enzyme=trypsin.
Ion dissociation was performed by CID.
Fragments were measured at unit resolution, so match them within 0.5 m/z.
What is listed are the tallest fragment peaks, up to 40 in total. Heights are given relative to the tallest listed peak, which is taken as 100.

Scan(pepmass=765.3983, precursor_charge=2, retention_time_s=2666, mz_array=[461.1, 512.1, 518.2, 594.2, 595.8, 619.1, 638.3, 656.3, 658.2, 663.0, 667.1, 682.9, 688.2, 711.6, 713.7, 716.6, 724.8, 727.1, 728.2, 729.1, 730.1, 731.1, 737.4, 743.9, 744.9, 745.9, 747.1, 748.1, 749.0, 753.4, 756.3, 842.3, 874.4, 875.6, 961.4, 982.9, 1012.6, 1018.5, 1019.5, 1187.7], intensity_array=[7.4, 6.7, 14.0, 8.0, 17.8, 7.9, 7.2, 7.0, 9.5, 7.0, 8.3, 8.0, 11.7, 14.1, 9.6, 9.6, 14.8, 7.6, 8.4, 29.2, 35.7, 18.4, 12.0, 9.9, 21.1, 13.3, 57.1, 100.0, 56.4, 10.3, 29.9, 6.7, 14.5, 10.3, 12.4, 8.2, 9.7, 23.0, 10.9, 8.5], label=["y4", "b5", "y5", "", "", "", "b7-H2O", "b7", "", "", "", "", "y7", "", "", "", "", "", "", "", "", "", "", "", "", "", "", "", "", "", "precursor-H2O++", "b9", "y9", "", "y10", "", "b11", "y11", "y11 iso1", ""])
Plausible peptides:
1) LVDAIGSGEGLGSAQR (confidence 0.90)
Precursor error: -1.6 ppm; Intensity explained: 24%; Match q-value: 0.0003; Order taken from the database: L1-I5, G8-E9, G10-L11, S13-R16